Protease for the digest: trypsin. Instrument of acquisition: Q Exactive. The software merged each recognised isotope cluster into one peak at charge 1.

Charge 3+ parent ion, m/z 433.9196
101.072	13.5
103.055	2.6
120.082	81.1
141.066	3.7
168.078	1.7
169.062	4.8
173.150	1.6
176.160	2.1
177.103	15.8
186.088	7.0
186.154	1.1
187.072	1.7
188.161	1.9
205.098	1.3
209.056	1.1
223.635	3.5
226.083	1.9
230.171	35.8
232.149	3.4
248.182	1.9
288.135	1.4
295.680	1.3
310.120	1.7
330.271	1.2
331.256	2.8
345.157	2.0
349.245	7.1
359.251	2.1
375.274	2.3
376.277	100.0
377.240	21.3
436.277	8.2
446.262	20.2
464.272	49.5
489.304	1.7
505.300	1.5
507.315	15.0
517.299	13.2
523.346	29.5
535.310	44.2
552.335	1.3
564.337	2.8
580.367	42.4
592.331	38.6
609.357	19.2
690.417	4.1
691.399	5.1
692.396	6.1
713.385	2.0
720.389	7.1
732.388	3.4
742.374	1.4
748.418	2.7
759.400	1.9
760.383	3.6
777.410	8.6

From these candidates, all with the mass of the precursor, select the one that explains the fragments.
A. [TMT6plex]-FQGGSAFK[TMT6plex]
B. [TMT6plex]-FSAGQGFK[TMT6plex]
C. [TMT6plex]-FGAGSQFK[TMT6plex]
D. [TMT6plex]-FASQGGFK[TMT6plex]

Answer: B ([TMT6plex]-FSAGQGFK[TMT6plex]).

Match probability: 0.99
Fragment ions: {"376.277": "y1", "120.082": "immonium F", "464.272": "b2", "535.310": "b3", "580.367": "y3", "592.331": "b4", "230.171": "whole tag", "523.346": "y2", "377.240": "b1", "446.262": "b2-H2O", "177.103": "int(GF-CO)", "507.315": "a3", "101.072": "immonium Q", "517.299": "b3-H2O", "777.410": "b6", "436.277": "a2", "349.245": "a1", "720.389": "b5", "186.088": "int(GQ)", "692.396": "a5", "691.399": "y4-NH3", "690.417": "y4-H2O", "760.383": "b6-NH3", "564.337": "a4", "748.418": "y5-NH3", "359.251": "y1-NH3", "759.400": "b6-H2O", "205.098": "int(GF)"}